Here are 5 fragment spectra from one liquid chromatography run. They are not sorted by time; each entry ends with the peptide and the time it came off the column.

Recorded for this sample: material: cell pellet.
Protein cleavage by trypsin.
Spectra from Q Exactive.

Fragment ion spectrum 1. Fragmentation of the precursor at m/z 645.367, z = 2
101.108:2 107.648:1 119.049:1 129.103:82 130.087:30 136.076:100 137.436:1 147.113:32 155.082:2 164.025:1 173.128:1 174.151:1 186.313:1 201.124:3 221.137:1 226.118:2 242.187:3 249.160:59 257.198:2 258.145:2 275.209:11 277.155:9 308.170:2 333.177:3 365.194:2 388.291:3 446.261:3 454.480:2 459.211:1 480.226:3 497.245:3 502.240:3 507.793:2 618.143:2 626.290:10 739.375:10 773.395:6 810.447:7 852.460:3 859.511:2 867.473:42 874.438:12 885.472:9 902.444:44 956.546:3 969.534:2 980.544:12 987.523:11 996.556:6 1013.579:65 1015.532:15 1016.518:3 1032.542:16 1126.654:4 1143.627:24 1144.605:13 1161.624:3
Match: YLGPARDELKK (almost certain)
Fragment matches:
ion	m/z
K immonium	101.108
y1-18	129.103
y1-17	130.087
Y immonium	136.076
y1	147.113
int(GP)	155.082
int(GPA)	226.118
int(LK)	242.187
a2	249.160
y2-18	257.198
y2	275.209
b2	277.155
y5-17^2	308.170
y3	388.291
b7	773.395
y7	859.511
b8	902.444
y8	956.546
a9	987.523
y9-17	996.556
y9	1013.579
b9	1015.532
y10	1126.654
b10	1143.627
Recorded at 24.4 min

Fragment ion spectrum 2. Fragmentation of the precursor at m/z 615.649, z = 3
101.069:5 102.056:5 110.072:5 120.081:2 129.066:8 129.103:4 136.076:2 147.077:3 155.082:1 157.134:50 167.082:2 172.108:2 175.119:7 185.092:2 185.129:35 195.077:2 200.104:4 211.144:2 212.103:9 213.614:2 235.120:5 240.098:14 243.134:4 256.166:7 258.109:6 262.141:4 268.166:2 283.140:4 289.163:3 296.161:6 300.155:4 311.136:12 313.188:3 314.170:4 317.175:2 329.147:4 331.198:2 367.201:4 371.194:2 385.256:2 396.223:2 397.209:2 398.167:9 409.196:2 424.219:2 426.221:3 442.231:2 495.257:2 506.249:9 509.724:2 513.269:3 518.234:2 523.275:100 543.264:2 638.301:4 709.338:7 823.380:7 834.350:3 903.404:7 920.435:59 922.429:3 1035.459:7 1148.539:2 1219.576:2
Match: ALEQALAIDPNADPHNR (almost certain)
Fragment matches:
ion	m/z
E immonium	102.056
H immonium	110.072
a2	157.134
int(QA-28)	172.108
y1	175.119
b2	185.129
int(QA)	200.104
int(PN)	212.103
y3^2	213.614
int(PH)	235.120
int(EQ-18)	240.098
int(LE)	243.134
int(ALA)	256.166
int(EQ)	258.109
y4^2	262.141
int(PNA)	283.140
y2	289.163
b3-18	296.161
int(AID)	300.155
int(EQA-18)	311.136
int(QAL)	313.188
b3	314.170
int(EQA)	329.147
int(LEQ)	371.194
int(AIDP)	397.209
int(DPNA)	398.167
y3-17	409.196
b4-18	424.219
y3	426.221
b4	442.231
b5-18	495.257
y4-17	506.249
y9-17^2	509.724
b5	513.269
y9^2	518.234
y4	523.275
y5	638.301
y6	709.338
y7	823.380
y8-17	903.404
y8	920.435
y9	1035.459
y10	1148.539
y11	1219.576
Recorded at 42.5 min

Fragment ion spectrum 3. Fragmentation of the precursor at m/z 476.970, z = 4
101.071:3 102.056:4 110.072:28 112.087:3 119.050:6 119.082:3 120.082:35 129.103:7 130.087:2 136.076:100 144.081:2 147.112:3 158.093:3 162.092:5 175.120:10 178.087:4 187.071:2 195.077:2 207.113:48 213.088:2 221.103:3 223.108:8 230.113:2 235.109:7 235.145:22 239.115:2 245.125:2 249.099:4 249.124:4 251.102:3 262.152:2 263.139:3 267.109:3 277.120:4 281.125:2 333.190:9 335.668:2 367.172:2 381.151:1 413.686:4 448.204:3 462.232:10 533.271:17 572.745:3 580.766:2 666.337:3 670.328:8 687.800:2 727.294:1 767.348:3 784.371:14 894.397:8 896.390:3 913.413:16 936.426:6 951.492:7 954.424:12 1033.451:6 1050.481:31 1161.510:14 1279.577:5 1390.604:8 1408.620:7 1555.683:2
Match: VYSFETQHENHAEASR (almost certain)
Fragment matches:
ion	m/z
Q immonium	101.071
E immonium	102.056
H immonium	110.072
R-17 immonium	112.087
F immonium	120.082
Y immonium	136.076
y1-17	158.093
y1	175.120
int(SF-28)	207.113
y4-17^2	223.108
int(TQ)	230.113
int(SF)	235.109
a2	235.145
int(HE-28)	239.115
int(HE-18)	249.099
int(FE-28)	249.124
int(YS)	251.102
y2	262.152
b2	263.139
int(HE)	267.109
int(FE)	277.120
y3	333.190
y6^2	335.668
int(TQH)	367.172
int(HEN)	381.151
y8-18^2	448.204
y4	462.232
y5	533.271
y10-18^2	580.766
y6	670.328
y7-17	767.348
y7	784.371
y15-18^2	894.397
y8-17	896.390
y8	913.413
y9-17	1033.451
y9	1050.481
y10-17	1161.510
y11	1279.577
y12-18	1390.604
y12	1408.620
y13	1555.683
Recorded at 24.5 min

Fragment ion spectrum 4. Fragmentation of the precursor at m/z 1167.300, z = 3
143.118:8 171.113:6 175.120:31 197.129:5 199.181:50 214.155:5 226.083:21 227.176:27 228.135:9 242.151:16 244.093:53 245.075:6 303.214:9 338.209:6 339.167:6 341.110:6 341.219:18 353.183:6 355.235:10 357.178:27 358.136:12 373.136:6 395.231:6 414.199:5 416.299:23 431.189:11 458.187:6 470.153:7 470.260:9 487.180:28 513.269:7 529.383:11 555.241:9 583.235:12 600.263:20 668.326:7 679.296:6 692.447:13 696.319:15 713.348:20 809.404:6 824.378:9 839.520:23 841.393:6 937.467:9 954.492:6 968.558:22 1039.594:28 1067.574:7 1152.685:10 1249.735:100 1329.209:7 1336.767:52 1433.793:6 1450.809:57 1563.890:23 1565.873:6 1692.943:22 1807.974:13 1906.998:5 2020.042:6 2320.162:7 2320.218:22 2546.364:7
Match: IINENEIQLLGIENVDELNSPLAEFYILKR (almost certain)
Fragment matches:
ion	m/z
int(LG-28)	143.118
int(LG)	171.113
y1	175.120
a2	199.181
int(IQ-28)	214.155
int(NE-18)	226.083
b2	227.176
int(IN)	228.135
int(IQ)	242.151
int(NE)	244.093
y2	303.214
y5-17^2	338.209
int(INE-18)	339.167
b3	341.219
int(IQL)	355.235
int(INE)	357.178
int(NEN)	358.136
int(ENE)	373.136
int(GIEN)	414.199
y3	416.299
int(ENVD)	458.187
b4	470.260
int(NENE)	487.180
y4	529.383
y5	692.447
b6-17	696.319
b6	713.348
b7-17	809.404
y6	839.520
b8-17	937.467
b8	954.492
y7	968.558
y8	1039.594
b9	1067.574
y9	1152.685
y10	1249.735
y23-17^2	1329.209
y11	1336.767
y12-17	1433.793
y12	1450.809
y13	1563.890
y20	2320.218
Recorded at 82.8 min

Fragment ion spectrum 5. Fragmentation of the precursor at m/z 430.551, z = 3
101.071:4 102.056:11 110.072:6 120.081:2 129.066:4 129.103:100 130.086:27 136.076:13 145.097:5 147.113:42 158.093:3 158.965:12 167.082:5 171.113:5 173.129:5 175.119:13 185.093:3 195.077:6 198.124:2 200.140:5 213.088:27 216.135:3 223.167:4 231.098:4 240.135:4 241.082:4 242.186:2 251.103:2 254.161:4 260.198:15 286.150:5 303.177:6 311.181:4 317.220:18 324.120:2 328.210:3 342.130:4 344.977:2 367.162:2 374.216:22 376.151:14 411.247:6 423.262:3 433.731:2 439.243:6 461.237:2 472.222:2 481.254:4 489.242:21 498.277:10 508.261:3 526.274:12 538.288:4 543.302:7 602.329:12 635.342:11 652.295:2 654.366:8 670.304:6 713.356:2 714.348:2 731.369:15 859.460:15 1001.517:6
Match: EETAKELDAQR (almost certain)
Fragment matches:
ion	m/z
Q immonium	101.071
a1	102.056
y1-17	158.093
y1	175.119
a2	231.098
b2-18	241.082
y2-17	286.150
y2	303.177
b3-18	342.130
y3	374.216
y4	489.242
y5	602.329
b6-18	670.304
y6-18	713.356
y6-17	714.348
y6	731.369
y7	859.460
Further peaks fit a co-eluting peptide: RPGQSKPDYLK [z=3] - y1 147.113, b2 254.161, y2 260.198, b3 311.181, y3 423.262, b4 439.243, b5 526.274, y4 538.288, y5 635.342, b6 654.366
Recorded at 19.8 min